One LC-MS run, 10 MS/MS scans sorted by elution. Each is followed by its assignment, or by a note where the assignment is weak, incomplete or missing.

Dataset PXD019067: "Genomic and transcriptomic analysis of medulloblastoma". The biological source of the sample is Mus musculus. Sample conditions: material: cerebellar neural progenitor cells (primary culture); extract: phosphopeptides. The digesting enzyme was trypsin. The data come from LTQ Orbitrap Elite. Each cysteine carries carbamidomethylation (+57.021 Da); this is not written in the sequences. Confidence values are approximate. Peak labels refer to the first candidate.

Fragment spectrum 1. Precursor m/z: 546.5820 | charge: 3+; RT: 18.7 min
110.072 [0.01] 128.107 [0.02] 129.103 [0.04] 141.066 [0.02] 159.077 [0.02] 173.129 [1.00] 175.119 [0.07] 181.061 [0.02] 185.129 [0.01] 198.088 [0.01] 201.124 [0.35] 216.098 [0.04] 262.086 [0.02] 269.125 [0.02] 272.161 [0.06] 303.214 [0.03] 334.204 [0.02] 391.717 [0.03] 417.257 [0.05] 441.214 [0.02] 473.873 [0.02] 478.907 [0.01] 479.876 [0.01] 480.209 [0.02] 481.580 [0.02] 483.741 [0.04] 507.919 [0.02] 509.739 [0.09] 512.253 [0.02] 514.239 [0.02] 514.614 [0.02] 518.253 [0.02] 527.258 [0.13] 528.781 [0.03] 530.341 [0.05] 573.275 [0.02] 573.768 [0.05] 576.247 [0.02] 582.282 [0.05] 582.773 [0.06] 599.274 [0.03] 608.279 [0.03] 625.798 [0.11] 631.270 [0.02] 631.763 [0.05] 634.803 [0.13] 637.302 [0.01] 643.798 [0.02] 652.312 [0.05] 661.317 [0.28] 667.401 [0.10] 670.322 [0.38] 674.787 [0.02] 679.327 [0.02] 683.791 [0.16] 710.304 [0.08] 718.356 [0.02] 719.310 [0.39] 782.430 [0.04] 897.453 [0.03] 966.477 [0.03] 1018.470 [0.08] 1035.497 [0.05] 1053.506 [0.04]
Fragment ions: a2 at 173.129, y12++ at 719.310, y12-H3PO4++ at 670.322, b2 at 201.124, y11++ at 683.791, y11-H3PO4++ at 634.803, y9-H3PO4++ at 527.258, y5 at 667.401, y12-H2O++ at 710.304, y1 at 175.119, b3 at 272.161, y10-NH3++ at 631.763, y3 at 417.257, y4 at 530.341, y9-H3PO4 at 1053.506, internal-SQ at 216.098, y8-H3PO4++ at 483.741, y6 at 782.430, y8-H3PO4 at 966.477, y7 at 897.453, y6++ at 391.717, y2 at 303.214, internal-AS at 159.077, y10-H2O++ at 631.270, y5++ at 334.204, y12+++ isotope at 480.209, internal-AS-H2O at 141.066, y9++ at 576.247, y11-H2O++ at 674.787, internal-LA at 185.129, immonium H at 110.072, internal-SQ-H2O at 198.088, y12+++ at 479.876
Match: SLASQSS(+79.97)DDHLNKR (good, 95%)
Cleavages seen: 10 of 13

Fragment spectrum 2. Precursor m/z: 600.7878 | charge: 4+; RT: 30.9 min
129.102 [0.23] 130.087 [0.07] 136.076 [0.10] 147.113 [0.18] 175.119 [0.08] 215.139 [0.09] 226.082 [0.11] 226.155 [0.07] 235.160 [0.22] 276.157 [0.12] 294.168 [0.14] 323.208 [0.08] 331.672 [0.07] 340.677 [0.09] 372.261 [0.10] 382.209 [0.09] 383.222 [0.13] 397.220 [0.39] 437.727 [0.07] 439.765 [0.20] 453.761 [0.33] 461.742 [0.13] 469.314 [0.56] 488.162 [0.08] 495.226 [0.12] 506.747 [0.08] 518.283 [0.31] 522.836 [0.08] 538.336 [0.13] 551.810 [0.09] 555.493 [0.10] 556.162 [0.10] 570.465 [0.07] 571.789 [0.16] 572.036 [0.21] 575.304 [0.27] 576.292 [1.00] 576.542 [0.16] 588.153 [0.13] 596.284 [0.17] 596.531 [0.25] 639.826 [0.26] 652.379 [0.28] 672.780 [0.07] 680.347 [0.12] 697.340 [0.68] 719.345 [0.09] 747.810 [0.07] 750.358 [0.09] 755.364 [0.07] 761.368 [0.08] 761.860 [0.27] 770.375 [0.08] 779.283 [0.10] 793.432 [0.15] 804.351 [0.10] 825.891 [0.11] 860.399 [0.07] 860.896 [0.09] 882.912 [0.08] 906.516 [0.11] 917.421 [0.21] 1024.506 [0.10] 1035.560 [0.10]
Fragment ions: none made
Match: unidentified

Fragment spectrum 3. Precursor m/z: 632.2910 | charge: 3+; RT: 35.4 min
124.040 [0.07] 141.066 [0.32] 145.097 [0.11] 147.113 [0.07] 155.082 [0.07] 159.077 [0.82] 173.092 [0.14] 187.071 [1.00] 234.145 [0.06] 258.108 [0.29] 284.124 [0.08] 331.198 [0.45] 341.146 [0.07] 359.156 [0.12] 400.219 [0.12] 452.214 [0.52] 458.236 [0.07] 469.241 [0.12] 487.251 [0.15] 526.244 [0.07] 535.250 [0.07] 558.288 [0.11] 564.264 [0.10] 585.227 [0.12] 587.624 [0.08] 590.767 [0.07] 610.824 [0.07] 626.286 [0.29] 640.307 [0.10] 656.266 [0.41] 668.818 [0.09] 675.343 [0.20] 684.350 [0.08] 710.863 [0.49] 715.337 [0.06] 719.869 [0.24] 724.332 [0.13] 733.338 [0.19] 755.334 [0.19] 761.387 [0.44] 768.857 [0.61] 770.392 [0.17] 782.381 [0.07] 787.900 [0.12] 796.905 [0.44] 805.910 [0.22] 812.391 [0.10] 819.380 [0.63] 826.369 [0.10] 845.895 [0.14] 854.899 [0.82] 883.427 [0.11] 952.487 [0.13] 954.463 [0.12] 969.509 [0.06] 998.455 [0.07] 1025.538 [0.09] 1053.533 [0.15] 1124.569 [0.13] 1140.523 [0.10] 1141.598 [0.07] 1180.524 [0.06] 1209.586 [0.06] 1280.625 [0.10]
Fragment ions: b2 at 187.071, y17++ at 854.899, a2 at 159.077, y16++ at 819.380, y15++ at 768.857, y3 at 331.198, y6 at 656.266, b3 at 258.108, parent-H2O+++ at 626.286, y15-H3PO4++ at 719.869, y17-H3PO4++ at 805.910, y14++ at 733.338, y7 at 755.334, y16-H3PO4++ at 770.392, y5-H3PO4 at 487.251, internal-AT at 173.092, y17-H2O++ at 845.895, y14-H2O++ at 724.332, y4-H3PO4 at 400.219, b4 at 359.156, y5 at 585.227, y6-H3PO4 at 558.288, internal-AT-CO at 145.097, y8 at 826.369, b8 at 812.391, b12 at 1140.523, y13++ at 668.818, internal-PGE at 284.124, y14-H3PO4++ at 684.350, b17-H3PO4++ at 782.381, y1 at 147.113, internal-TAER at 458.236, b11-H2O++ at 526.244, y12++ at 590.767, b4-H2O at 341.146, b11++ at 535.250, b10 at 998.455, internal-PG at 155.082, y12 at 1180.524, b7 at 715.337, y2 at 234.145
Match: GEATAERPGEAAVASS(+79.97)PSK (good, 95%)
Cleavages seen: 15 of 18

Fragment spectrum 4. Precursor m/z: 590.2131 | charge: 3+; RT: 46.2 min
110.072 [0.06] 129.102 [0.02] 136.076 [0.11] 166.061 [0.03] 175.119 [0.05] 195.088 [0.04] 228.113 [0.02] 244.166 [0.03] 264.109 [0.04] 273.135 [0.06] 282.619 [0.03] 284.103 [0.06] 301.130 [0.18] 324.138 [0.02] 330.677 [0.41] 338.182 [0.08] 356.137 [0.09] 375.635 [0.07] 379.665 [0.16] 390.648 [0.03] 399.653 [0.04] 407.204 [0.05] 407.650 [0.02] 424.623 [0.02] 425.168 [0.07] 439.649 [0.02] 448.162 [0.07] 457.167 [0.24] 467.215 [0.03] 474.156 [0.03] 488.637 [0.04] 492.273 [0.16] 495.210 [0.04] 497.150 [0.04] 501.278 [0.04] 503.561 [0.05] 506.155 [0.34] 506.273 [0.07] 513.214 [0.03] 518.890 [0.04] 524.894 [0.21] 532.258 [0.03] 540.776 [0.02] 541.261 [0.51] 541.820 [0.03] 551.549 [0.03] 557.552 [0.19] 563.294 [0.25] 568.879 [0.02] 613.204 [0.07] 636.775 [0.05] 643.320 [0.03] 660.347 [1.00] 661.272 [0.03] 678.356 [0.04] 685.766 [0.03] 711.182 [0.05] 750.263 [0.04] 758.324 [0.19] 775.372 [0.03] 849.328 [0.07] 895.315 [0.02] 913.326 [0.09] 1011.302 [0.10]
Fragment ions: y6-H3PO4 at 660.347, y6-H3PO4++ at 330.677, b8++ at 506.155, y5-H3PO4 at 563.294, b8-H3PO4++ at 457.167, parent-H3PO4+++ at 557.552, y6 at 758.324, b2 at 301.130, y6++ at 379.665, immonium Y at 136.076, b8 at 1011.302, b8-H3PO4 at 913.326, b6-H3PO4++ at 356.137, y2 at 338.182, y4-H3PO4 at 506.273, immonium H at 110.072, a2 at 273.135, y1 at 175.119, y3-H3PO4 at 407.204, b8-H2O++ at 497.150, b4 at 495.210, b7-H3PO4++ at 399.653, internal-HG at 195.088, y5 at 661.272, y12-H3PO4++ at 685.766, y7-H3PO4 at 775.372, b5-H3PO4++ at 282.619, a4 at 467.215, parent-CH4SO+++ at 568.879
Match: YHGHS(+79.97)M(+15.99)SDPGVS(+79.97)YR (firm, 98%)
Cleavages seen: 6 of 13

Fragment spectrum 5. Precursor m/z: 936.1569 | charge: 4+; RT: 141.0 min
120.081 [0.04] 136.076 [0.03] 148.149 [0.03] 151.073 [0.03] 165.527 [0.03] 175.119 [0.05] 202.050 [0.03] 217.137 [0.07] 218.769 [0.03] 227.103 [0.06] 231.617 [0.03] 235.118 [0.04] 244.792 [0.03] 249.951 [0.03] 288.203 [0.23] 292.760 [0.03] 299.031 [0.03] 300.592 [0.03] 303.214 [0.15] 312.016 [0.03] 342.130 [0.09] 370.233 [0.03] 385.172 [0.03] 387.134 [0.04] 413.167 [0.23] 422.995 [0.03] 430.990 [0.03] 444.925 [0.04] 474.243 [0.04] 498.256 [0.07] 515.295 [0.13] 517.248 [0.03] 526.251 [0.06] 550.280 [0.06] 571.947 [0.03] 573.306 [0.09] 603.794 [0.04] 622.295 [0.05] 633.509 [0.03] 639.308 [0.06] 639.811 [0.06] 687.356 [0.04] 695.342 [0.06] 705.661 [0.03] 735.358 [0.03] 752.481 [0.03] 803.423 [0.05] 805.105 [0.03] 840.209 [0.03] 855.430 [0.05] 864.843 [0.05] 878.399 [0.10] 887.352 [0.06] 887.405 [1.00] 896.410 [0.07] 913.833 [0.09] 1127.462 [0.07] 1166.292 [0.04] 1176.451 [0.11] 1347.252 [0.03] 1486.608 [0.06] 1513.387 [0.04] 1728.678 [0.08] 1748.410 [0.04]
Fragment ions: internal-PEDA at 413.167, y2 at 303.214, y4 at 515.295, y20++ at 1176.451, internal-PED at 342.130, y15++ at 913.833, y15-H3PO4 at 1728.678, a2 at 217.137, y20-H3PO4++ at 1127.462, b12++ isotope at 639.811, b5 at 550.280, internal-PEDAI at 526.251, b12++ at 639.308, y15-H3PO4++ at 864.843, y1 at 175.119, b8 at 803.423, b11++ at 603.794
Match: MLPHAPGVQM(+15.99)QAIPEDAIPEES(+79.97)GDEDEEDPDKR (good, 90%)
Cleavages seen: 9 of 32

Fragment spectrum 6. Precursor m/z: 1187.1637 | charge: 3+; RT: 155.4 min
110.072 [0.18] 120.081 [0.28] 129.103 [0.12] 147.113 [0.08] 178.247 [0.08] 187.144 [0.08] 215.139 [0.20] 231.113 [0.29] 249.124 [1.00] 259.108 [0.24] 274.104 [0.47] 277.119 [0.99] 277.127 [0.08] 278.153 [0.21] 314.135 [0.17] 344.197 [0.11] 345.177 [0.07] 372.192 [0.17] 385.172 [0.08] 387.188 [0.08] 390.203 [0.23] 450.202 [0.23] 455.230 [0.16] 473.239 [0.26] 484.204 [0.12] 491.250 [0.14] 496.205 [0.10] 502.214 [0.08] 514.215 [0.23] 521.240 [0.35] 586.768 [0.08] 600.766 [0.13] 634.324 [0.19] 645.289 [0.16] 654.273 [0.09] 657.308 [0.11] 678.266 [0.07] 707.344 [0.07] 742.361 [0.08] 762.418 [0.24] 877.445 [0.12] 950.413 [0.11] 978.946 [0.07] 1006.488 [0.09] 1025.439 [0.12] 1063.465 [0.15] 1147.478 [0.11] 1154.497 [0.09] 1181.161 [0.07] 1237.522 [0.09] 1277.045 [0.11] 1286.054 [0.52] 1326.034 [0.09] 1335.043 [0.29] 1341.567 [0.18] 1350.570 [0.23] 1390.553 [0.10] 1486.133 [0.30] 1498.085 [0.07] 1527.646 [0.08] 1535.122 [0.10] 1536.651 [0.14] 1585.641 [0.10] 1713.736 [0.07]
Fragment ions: a2 at 249.124, b2 at 277.119, y23-H3PO4++ at 1286.054, internal-TGD at 274.104, y5 at 521.240, y27-H3PO4++ at 1486.133, y23++ at 1335.043, immonium F at 120.081, b4-H2O at 473.239, y7 at 762.418, b2-H2O at 259.108, b3 at 390.203, internal-PTDAE at 514.215, y4 at 450.202, y2 at 278.153, internal-IT at 215.139, y6 at 634.324, immonium H at 110.072, b3-H2O at 372.192, internal-PTD at 314.135, b6-H2O at 645.289, y28-H3PO4++ at 1536.651, b4 at 491.250, y1-H2O at 129.103, y8 at 877.445, y16-H3PO4++ at 950.413, y27++ at 1535.122, y28++ at 1585.641, y22-H3PO4++ at 1237.522, y9 at 1006.488, y23-H2O++ at 1326.034, parent-H3PO4+++ at 1154.497, y1 at 147.113, internal-EEDK at 502.214, internal-IT-CO at 187.144, internal-ITGD at 387.188, internal-PTDA at 385.172, y15-H3PO4 at 1713.736, y26-NH3++ at 1498.085, parent-H2O+++ at 1181.161
Match: EFITGDVEPTDAESAWHS(+79.97)ENEEEDKLAGDMK (good, 95%)
Cleavages seen: 12 of 30

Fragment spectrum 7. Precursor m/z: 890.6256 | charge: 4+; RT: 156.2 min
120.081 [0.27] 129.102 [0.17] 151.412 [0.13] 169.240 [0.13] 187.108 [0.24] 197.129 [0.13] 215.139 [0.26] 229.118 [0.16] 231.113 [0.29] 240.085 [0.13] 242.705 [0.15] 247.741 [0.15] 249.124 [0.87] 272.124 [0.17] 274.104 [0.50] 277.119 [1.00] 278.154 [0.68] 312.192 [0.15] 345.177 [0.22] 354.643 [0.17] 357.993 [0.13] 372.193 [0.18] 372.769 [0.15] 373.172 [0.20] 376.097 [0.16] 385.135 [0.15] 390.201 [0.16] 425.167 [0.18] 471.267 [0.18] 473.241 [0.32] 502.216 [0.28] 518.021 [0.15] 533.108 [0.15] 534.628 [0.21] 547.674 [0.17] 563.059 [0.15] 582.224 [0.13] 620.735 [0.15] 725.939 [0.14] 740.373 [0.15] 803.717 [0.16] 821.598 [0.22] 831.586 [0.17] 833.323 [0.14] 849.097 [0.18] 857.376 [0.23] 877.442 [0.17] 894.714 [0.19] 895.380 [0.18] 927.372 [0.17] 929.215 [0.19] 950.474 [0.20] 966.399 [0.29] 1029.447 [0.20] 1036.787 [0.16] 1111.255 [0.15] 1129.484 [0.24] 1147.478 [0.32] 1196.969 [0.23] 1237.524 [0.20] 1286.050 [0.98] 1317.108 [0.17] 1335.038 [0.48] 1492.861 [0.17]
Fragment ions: b2 at 277.119, y23-H3PO4++ at 1286.050, a2 at 249.124, y2 at 278.154, internal-TGD at 274.104, y23++ at 1335.038, b4-H2O at 473.241, y25+++ at 966.399, internal-EEDK at 502.216, immonium F at 120.081, internal-IT at 215.139, y20-H3PO4++ at 1129.484, y15-H3PO4++ at 857.376, y29++++ at 821.598, y22-H3PO4++ at 1237.524, y18-H3PO4++ at 1029.447, internal-EDK at 373.172, b3-H2O at 372.193, internal-GDV at 272.124, y8 at 877.442, y1-H2O at 129.102, b3 at 390.201, internal-VE at 229.118, internal-IT-H2O at 197.129
Match: EFITGDVEPTDAESAWHS(+79.97)ENEEEDKLAGDMK (fair, 80%) or EFITGDVEPTDAES(+79.97)AWHSENEEEDKLAGDMK (speculative, 10%)

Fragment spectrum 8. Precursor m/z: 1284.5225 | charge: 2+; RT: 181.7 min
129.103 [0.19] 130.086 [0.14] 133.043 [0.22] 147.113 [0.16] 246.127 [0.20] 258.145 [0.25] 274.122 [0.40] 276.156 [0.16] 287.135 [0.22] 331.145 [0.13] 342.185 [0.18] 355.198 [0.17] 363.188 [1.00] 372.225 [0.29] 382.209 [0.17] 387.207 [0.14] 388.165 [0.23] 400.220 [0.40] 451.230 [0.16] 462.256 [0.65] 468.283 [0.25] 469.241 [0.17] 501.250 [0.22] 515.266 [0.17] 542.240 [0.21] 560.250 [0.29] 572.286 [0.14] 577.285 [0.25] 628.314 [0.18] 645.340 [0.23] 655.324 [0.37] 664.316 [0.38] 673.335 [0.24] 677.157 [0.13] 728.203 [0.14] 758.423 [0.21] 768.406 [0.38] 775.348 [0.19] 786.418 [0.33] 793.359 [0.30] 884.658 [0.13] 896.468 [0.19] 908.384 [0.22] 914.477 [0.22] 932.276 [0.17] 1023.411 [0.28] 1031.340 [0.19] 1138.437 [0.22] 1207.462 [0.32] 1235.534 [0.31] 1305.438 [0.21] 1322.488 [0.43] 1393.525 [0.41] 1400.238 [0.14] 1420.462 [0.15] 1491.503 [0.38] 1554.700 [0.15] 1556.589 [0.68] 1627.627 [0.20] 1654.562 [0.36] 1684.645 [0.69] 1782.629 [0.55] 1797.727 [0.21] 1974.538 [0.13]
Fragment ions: y3 at 363.188, y16-H3PO4 at 1684.645, y14-H3PO4 at 1556.589, y4 at 462.256, y16 at 1782.629, y12-H3PO4 at 1322.488, y13-H3PO4 at 1393.525, b5 at 400.220, internal-LC at 274.122, y13 at 1491.503, b8-H2O at 768.406, y6 at 664.316, b7-H2O at 655.324, y14 at 1654.562, b8 at 786.418, y11-H3PO4 at 1207.462, parent-H3PO4++ at 1235.534, y7 at 793.359, a5 at 372.225, b6 at 560.250, y9 at 1023.411, y5 at 577.285, y2-H2O at 258.145, b7 at 673.335, a7 at 645.340, internal-GGLC at 388.165, y8 at 908.384, immonium C(cam) at 133.043, b10 at 914.477, b4 at 287.135, y10 at 1138.437, y11 at 1305.438, b6-H2O at 542.240, y17-H3PO4 at 1797.727, a8 at 758.423, y15-H3PO4 at 1627.627, internal-LC-CO at 246.127, y1-H2O at 129.103, y7-H2O at 775.348, b10-H2O at 896.468, b5-H2O at 382.209, y2 at 276.156, y1 at 147.113, y12 at 1420.462, internal-LCL at 387.207, y1-NH3 at 130.086, internal-GLC at 331.145
Match: ATGGLCLLGAYADS(+79.97)DDDESDVSEK (firm, 99%)
Cleavages seen: 19 of 23

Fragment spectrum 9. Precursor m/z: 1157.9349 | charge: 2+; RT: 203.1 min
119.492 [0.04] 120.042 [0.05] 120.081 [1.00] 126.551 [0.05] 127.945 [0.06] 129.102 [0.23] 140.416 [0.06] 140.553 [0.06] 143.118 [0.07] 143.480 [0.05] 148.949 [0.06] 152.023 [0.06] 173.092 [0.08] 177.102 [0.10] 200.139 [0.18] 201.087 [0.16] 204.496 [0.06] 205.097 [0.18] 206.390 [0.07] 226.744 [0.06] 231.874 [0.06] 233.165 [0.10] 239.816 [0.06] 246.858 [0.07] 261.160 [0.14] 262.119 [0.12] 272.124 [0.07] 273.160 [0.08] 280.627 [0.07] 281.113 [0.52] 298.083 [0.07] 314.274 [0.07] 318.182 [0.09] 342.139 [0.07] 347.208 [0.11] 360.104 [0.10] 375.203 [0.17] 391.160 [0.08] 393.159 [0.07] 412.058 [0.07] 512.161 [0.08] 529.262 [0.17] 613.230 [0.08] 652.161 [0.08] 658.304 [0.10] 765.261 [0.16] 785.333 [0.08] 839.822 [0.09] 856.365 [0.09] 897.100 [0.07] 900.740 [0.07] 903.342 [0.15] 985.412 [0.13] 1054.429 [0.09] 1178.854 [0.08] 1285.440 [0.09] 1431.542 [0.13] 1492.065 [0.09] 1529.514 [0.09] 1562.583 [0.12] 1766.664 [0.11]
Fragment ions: immonium F at 120.081, y2 at 281.113, internal-GF at 205.097, internal-AK at 200.139, b5 at 529.262, internal-GFGL at 375.203, b13++ at 765.261, b2 at 201.087, internal-LF at 261.160, b13-H3PO4 at 1431.542, b9-H3PO4 at 985.412, internal-GFG at 262.119, b14-H3PO4 at 1562.583, b16-H3PO4 at 1766.664, internal-LF-CO at 233.165, internal-GF-CO at 177.102, internal-DED at 360.104, b6 at 658.304, b11 at 1285.440, b13 at 1529.514, internal-FGL at 318.182, b8-H3PO4 at 856.365, a2 at 173.092, internal-MGFG at 393.159, b3 at 272.124
Match: AEAKEES(+79.97)EESDEDMGFGLFD (good, 90%) or AEAKEESEES(+79.97)DEDMGFGLFD (speculative, 5%)
Cleavages seen: 7 of 19

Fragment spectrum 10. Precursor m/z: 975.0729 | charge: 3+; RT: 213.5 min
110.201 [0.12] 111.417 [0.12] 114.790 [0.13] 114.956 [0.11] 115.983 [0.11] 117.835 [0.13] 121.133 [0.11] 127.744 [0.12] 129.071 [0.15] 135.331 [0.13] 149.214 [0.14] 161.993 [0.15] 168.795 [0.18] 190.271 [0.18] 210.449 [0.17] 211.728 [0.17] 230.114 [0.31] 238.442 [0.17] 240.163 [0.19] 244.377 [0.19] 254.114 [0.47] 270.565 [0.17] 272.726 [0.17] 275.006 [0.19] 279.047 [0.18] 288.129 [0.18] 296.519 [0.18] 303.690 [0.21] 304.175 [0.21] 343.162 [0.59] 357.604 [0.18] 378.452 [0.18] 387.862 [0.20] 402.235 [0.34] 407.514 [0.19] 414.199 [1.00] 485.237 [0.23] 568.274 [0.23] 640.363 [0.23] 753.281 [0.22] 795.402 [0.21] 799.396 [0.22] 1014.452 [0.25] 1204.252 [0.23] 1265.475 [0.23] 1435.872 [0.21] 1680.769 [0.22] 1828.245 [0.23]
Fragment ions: b5 at 414.199, b4 at 343.162, b3-H2O at 254.114, internal-ASA at 230.114, y12-H3PO4 at 1014.452, b7-H2O at 568.274, b6 at 485.237, b10 at 799.396
Match: (+42.01)-AASAAATAAASAATAASAASGS(+79.97)PGSGEGS(+79.97)AGGEK (speculative, 30%) or (+42.01)-AASAAATAAASAATAASAAS(+79.97)GSPGSGEGS(+79.97)AGGEK (speculative, 5%) or (+42.01)-AASAAATAAAS(+79.97)AATAASAASGSPGSGEGS(+79.97)AGGEK (speculative, 5%)